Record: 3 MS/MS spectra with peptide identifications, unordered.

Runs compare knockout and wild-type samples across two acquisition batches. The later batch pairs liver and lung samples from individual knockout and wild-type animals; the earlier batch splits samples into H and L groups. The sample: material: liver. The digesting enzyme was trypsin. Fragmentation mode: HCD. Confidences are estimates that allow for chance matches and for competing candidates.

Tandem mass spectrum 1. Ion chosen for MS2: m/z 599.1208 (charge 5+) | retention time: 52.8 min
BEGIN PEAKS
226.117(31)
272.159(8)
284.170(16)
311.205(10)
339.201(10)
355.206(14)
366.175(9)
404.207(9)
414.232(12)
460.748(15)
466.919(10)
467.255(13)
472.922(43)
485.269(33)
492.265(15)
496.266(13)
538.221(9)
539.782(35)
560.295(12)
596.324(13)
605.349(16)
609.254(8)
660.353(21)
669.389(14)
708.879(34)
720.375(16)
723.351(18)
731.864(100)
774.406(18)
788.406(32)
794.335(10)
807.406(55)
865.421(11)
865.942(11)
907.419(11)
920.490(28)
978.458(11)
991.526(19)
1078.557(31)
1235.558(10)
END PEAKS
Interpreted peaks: 284.170 (y2 +HK), 355.206 (y3 +A), 492.265 (y4 +H), 605.349 (y5 +L), 720.375 (y6 +D), 807.406 (y7 +S), 404.207 (y7^2), 920.490 (y8 +L), 460.748 (y8^2), 991.526 (y9 +A), 496.266 (y9^2), 1078.557 (y10 +S), 539.782 (y10^2), 596.324 (y11^2 +L), 660.353 (y13^2 +GA), 708.879 (y14^2 +P), 472.922 (y14^3), 414.232 (b4), 485.269 (b5 +A), 669.389 (b7 +LA), 560.295 (b12^2), 731.864 (b15^2 +LDD), 788.406 (b16^2 +L), 467.255 (b5-18), 723.351 (b15-17^2), 226.117 (PGA internal), 272.159 (ALS internal), 339.201 (LPGA internal), 366.175 (HLD internal)
Rank 1: KVADALANAAGHLDDLPGALSALSDLHAHK
Probability correct: 0.99
Intensity explained: 85%
Precursor neutral mass: 2990.568 Da
Stretches of unproven order: K1-D4, L6-A7, N8-H12, L13-D15, G18-A19, H29-K30

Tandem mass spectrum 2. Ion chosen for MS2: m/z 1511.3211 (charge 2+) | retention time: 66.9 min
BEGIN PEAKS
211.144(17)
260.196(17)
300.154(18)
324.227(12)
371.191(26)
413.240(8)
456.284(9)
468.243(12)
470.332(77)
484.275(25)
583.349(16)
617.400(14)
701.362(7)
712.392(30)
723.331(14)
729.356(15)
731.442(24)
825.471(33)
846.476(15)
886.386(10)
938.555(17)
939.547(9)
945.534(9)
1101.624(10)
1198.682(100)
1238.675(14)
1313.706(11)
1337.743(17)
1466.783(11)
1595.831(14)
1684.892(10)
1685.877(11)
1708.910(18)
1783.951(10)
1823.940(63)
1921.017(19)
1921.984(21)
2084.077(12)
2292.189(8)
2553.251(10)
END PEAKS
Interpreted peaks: 260.196 (y2 +LK), 470.332 (y4 +PL), 617.400 (y5 +F), 731.442 (y6 +N), 846.476 (y7 +D), 945.534 (y8 +V), 1198.682 (y11 +PGV), 1313.706 (y12 +D), 1684.892 (y15 +EEL), 1783.951 (y16 +V), 2084.077 (y18 +YH), 300.154 (b3 +ADI), 371.191 (b4 +A), 484.275 (b5 +L), 583.349 (b6 +V), 712.392 (b7 +E), 825.471 (b8 +L), 938.555 (b9 +L), 1101.624 (b10 +Y), 1238.675 (b11 +H), 1337.743 (b12 +V), 1466.783 (b13 +E), 1595.831 (b14 +E), 1708.910 (b15 +L), 1823.940 (b16 +D), 456.284 (a5), 211.144 (PL internal), 324.227 (PLL internal), 413.240 (DIAL internal), 468.243 (PGVVD internal)
Rank 1: ADIALVELLYHVEELDPGVVDNFPLLK
Probability correct: 0.90
Intensity explained: 84%
Precursor neutral mass: 3020.628 Da
Stretches of unproven order: A1-I3, P17-V19, P24-L25, L26-K27

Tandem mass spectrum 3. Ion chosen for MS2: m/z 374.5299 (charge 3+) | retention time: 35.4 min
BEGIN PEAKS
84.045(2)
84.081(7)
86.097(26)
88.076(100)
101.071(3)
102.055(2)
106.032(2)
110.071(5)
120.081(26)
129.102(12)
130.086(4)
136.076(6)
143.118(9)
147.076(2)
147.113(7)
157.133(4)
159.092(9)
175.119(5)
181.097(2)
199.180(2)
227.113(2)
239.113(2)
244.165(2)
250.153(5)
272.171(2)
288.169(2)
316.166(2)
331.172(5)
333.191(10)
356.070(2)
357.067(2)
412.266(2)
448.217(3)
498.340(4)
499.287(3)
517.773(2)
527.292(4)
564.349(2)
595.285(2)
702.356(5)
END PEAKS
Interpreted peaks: 147.113 (y1 +K), 333.191 (y2 +W), 448.217 (y3 +D), 595.285 (y4 +F), 517.773 (y8^2), 331.172 (b3 +SSR), 527.292 (b5 +PV), 129.102 (y1-18), 130.086 (y1-17), 316.166 (y2-17), 147.076 (a2), 84.081 (Imm-K-17), 120.081 (Imm-F), 159.092 (Imm-W)
Rank 1: SSRPVFDWK
Probability correct: 0.99
Intensity explained: 32%
Precursor neutral mass: 1120.568 Da
Stretches of unproven order: S2-R3, P4-V5